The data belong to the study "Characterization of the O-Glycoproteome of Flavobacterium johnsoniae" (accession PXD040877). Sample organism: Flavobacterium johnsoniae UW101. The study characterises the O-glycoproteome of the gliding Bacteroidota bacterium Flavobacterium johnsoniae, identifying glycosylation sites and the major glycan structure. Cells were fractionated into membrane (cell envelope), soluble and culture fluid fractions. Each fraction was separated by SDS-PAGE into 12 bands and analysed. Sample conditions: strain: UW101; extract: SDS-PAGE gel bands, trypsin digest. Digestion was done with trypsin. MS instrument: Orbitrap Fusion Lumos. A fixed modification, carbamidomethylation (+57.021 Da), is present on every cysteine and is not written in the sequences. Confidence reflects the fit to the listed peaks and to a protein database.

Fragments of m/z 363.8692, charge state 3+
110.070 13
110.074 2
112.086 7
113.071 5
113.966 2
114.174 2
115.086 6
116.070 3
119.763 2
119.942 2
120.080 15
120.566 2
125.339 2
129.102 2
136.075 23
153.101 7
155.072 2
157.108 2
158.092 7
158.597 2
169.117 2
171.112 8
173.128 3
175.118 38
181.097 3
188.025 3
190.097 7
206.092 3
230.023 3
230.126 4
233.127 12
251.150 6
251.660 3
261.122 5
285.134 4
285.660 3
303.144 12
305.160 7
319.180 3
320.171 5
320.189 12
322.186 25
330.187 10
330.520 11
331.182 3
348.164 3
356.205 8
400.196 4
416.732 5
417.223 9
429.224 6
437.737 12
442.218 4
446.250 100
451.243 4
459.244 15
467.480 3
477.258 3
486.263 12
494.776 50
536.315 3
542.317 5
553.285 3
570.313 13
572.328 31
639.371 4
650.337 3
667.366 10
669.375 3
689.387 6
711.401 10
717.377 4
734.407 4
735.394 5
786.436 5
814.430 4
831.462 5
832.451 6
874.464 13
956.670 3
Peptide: TPYRLHFR
Confidence: 99%
Modifications: none; Elemental formula: C51H76N16O11; Calculated mass: 1088.5879 Da; Precursor mass error: -2.0 ppm; Cleavages seen: 6 of 7; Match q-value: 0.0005; Species: Flavobacterium johnsoniae; Precursor neutral mass: 1088.586 Da; Stretches of unproven order: Y3-R4
Interpreted peaks:
y1	175.118
y2	322.186
y3	459.244
y3 2+	230.126
y4	572.328
y6 2+	446.250
y7 2+	494.776
y7 3+	330.187
y1-H2O	157.108
y1-NH3	158.092
y2-NH3	305.160
y3-NH3	442.218
y5-NH3	711.401
y5-NH3 2+	356.205
y6-NH3	874.464
y6-NH3 2+	437.737
y7-NH3 2+	486.263
b2-H2O	181.097
a2	171.112
int PY-CO	233.127
int LH	251.150
int PY	261.122
int HF	285.134
int YR	320.171
int PYR	417.223
int YRLH	570.313
int PYRLH	667.366
int PYRLHF	814.430
imm(H)	110.070
imm(R-NH3)	112.086
imm(F)	120.080
imm(Y)	136.075
y7 3+ isotope	330.520